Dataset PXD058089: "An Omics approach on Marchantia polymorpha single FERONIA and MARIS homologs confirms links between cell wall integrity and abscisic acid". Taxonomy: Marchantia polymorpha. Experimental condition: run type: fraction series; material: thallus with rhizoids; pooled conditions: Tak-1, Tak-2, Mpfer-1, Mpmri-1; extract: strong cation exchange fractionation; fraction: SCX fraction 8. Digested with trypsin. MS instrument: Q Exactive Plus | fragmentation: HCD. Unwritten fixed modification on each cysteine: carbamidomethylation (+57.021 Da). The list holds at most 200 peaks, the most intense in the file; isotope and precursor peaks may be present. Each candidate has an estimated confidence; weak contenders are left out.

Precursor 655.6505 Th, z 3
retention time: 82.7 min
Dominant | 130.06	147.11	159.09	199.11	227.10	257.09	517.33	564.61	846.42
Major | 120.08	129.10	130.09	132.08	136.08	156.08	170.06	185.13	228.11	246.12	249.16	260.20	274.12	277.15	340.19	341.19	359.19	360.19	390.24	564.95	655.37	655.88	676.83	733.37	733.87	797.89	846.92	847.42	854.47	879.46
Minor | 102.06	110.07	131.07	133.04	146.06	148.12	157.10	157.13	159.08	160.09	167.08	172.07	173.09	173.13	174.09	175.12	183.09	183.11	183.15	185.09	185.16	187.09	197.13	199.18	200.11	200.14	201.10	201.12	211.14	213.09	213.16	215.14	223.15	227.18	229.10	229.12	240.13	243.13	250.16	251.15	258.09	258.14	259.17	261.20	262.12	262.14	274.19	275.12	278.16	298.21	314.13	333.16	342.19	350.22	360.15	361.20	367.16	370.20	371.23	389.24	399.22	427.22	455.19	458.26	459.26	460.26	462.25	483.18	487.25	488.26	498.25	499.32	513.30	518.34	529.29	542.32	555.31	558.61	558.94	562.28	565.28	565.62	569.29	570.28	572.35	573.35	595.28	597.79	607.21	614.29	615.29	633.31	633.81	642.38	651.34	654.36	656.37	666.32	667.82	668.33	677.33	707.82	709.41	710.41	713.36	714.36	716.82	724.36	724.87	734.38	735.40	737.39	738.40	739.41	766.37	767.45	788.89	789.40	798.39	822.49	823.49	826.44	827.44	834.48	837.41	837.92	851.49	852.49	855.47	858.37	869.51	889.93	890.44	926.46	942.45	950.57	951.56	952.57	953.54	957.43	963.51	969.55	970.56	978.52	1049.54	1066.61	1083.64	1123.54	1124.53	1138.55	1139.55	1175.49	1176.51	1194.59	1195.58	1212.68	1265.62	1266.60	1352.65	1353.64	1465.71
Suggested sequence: WSPELSAACEVW[Dioxidation]KEIK 90%
Mods: dioxidation on W12; Formula: C88H133N21O28S; Mass error: -2.7 ppm; Bond coverage: 14 of 15; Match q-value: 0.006; Stretches of unproven order: E10-V11
Annotation: 102.06: imm E, 129.10: y1-H2O, 130.09: y1-NH3, 133.04: imm C(cam), 147.11: y1, 148.12: y1 13C, 159.09: imm W, 160.09: imm W 13C, 246.12: a2, 259.17: y4 2+, 260.20: y2, 261.20: y2 13C, 274.12: b2, 275.12: b2 13C, 314.13: internal-SPE, 340.19: internal-PEL, 341.19: internal-PEL 13C, 342.19: internal-PEL 13C2, 371.23: y3-H2O, 389.24: y3, 427.22: internal-SPEL, 498.25: internal-PELSA, 499.32: y4-H2O, 517.33: y4, 518.34: y4 13C, 562.28: y8 2+, 564.61: y14 3+, 564.95: y14 3+ 13C, 565.28: y14 3+ 13C2, 565.62: y14 3+ 13C3, 595.28: b5-H2O, 597.79: y9 2+, 607.21: internal-CEVW[Dioxidation], 633.31: y10 2+, 633.81: y10 2+ 13C, 667.82: y11-H2O 2+, 668.33: y11-H2O 2+ 13C, 676.83: y11 2+, 677.33: y11 2+ 13C, 733.37: y12 2+, 733.87: y12 2+ 13C, 734.38: y12 2+ 13C2, 735.40: y5, 788.89: y13-H2O 2+, 789.40: y13-H2O 2+ 13C, 797.89: y13 2+, 798.39: y13 2+ 13C, 837.41: y14-H2O 2+, 837.92: y14-H2O 2+ 13C, 846.42: y14 2+, 846.92: y14 2+ 13C, 847.42: y14 2+ 13C2, 889.93: y15 2+, 890.44: y15 2+ 13C, 963.51: y7, 1123.54: y8, 1194.59: y9, 1265.62: y10, 1352.65: y11